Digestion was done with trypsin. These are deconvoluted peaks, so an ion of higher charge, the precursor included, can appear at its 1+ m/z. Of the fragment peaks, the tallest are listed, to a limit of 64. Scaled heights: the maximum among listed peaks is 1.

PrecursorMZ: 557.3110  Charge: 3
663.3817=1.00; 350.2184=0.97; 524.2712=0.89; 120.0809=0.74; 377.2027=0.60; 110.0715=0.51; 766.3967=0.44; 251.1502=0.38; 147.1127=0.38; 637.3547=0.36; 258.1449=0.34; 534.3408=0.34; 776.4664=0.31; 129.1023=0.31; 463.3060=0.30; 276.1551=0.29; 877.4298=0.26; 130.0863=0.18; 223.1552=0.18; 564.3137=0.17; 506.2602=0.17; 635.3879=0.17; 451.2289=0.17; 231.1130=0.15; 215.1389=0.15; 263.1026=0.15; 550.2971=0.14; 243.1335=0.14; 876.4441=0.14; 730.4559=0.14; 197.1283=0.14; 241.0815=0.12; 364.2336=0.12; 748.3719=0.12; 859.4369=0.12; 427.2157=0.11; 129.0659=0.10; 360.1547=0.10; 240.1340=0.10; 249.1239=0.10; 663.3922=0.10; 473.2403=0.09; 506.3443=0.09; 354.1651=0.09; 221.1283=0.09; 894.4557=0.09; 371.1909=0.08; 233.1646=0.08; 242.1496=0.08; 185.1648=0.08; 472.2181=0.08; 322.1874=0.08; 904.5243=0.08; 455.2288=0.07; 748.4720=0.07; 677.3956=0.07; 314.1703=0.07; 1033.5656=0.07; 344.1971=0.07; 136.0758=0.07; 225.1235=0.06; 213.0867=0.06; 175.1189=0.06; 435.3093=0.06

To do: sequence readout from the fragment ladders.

The 3+ precursor at m/z 557.3110 corresponds to a neutral mass of 1668.911 Da.

y ladder from the C-terminus, baseline water + proton = 19.018:
y1 147.1127: +128.0949 = K
y2 276.1551: +129.0424 = E
y3 377.2027: +101.0476 = T
y4 524.2712: +147.0685 = F
y5 637.3547: +113.0835 = L/I
y6 766.3967: +129.0420 = E
y7 894.4557: +128.0590 = Q
The gap from the last y ion to the whole peptide (MH+) is 775.46, which corresponds to a gap of unknown composition

The b ions, taken from the N-terminus, build up from a proton (1.007):
b ion 350.2184: +349.2111 = a gap of unknown composition
b ion 463.3060: +113.0876 = L/I
b ion 534.3408: +71.0348 = A
b ion 663.3817: +129.0409 = E
b ion 776.4664: +113.0847 = L/I
b ion 904.5243: +128.0579 = Q
b ion 1033.5656: +129.0413 = E

Putting the steps together: [349.2111]LAELQELFTEK. This is not a full sequence. L is written for L/I.

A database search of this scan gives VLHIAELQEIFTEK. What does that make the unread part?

349.2111 = VLH (calculated 349.211)
The whole peptide comes to 1668.909 Da, against 1668.911 measured.

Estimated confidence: 0.99
Marked peaks: b6 = 663.3817 | b3 = 350.2184 | y4 = 524.2712 | imm. F = 120.0809 | y3 = 377.2027 | imm. H = 110.0715 | y6 = 766.3967 | internal LH = 251.1502 | y1 = 147.1127 | y5 = 637.3547 | y2-H2O = 258.1449 | b5 = 534.3408 | b7 = 776.4664 | y1-H2O = 129.1023 | b4 = 463.3060 | y2 = 276.1551 | y7-NH3 = 877.4298 | y1-NH3 = 130.0863 | internal LH-CO = 223.1552 | y4-H2O = 506.2602 | a6 = 635.3879 | internal HIAE = 451.2289 | internal FT-H2O = 231.1130 | internal EL-CO = 215.1389 | internal EL = 243.1335 | y7-H2O = 876.4441 | internal LHI = 364.2336 | internal FT = 249.1239 | a5 = 506.3443 | internal FT-CO = 221.1283 | y7 = 894.4557 | internal ELQ = 371.1909 | internal LQ = 242.1496 | a2 = 185.1648 | internal HIA = 322.1874 | b8 = 904.5243 | a7 = 748.4720 | internal IAE = 314.1703 | b9 = 1033.5656 | internal EL-H2O = 225.1235 | a4 = 435.3093